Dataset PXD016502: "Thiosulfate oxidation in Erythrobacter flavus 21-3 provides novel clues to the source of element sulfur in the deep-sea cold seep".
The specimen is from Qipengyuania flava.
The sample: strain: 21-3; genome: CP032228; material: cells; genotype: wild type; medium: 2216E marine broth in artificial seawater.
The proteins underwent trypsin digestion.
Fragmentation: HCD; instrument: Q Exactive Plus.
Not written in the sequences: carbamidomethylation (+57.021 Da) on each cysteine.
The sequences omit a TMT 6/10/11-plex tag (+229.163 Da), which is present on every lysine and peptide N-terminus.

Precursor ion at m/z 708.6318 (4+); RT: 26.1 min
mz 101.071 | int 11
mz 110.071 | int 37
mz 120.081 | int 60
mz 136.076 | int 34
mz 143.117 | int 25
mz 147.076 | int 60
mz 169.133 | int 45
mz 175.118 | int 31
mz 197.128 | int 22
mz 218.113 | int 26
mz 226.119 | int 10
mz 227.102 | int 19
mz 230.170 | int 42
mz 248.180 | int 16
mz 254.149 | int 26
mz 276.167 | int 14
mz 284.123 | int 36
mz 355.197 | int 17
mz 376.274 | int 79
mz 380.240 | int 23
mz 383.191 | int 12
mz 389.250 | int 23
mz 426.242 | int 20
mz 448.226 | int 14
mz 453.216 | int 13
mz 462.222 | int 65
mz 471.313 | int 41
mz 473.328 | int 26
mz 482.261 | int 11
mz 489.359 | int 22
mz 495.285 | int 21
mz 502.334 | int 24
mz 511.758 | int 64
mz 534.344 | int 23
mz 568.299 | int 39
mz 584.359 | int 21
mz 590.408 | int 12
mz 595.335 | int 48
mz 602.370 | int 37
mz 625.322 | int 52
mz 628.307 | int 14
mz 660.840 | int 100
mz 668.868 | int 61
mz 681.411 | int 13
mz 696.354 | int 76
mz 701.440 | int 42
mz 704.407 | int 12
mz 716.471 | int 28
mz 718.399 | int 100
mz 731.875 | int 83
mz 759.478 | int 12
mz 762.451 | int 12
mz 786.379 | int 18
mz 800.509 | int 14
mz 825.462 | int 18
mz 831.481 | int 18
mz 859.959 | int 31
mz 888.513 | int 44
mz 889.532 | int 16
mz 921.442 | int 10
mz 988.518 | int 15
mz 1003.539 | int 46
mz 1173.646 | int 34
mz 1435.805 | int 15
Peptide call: DAPDGTHVINAAAPVGLDGDTLLLTR (prob. 0.99)
Modified residues: only the fixed ones; Calculated monoisotopic mass: 2830.5028 Da; Mass error: -1.7 ppm; Matched intensity: 48%; Bonds covered: 17 of 25; Neutral mass: 2830.498 Da
Fragment ions: 110.07 is H immonium, 169.13 is internal PV-CO, 175.12 is y1, 197.13 is internal PV, 230.17 is tag ion, 254.15 is internal PVG, 276.17 is y2, 284.12 is internal APD, 389.25 is y3, 453.22 is b7-H2O 2+, 462.22 is b7 2+, 482.26 is internal PVGLD, 502.33 is y4, 511.76 is b8 2+, 568.30 is b9 2+, 625.32 is b10 2+, 628.31 is b4, 660.84 is b11 2+, 696.35 is b12 2+, 716.47 is y6, 731.88 is b13 2+, 786.38 is b6, 888.51 is y8, 1003.54 is y9, 1173.65 is y11